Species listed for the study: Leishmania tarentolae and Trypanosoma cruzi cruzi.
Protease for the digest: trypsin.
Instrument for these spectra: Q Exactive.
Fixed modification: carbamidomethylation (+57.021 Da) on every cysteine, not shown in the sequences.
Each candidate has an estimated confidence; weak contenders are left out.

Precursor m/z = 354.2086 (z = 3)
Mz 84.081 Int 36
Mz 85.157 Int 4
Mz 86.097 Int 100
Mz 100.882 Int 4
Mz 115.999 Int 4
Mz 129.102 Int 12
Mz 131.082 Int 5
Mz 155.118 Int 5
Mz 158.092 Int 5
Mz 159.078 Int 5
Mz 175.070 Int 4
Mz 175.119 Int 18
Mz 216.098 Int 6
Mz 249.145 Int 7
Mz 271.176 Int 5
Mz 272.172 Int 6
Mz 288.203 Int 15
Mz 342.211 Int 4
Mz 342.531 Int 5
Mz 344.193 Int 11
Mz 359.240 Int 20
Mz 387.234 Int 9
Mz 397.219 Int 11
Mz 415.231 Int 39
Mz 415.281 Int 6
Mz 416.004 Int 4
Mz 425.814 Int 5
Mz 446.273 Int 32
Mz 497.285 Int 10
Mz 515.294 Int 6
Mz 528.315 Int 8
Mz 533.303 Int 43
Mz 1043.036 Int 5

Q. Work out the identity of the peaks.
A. {"y1": 175.12, "y2": 288.20, "y3": 359.24, "y4": 446.27, "y5": 533.30, "b4": 344.19, "b5": 415.23, "b6": 528.32, "y1-NH3": 158.09, "y2-NH3": 271.18, "y3-NH3": 342.21, "y5-H2O": 515.29, "b5-H2O": 397.22, "a5": 387.23, "internal-SA-CO": 131.08, "internal-SA": 159.08, "internal-SS": 175.07, "internal-GSA": 216.10, "imm. K-NH3": 84.08, "imm. L/I": 86.10}

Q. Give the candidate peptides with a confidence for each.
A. {"KGSAALSSAIR": "near certain"}

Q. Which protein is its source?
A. Uncharacterized protein (ECC02_003325, A0A7J6YAK2, Trypanosoma cruzi), residues 1385 to 1395 (not unique: other genes encoding it, 2).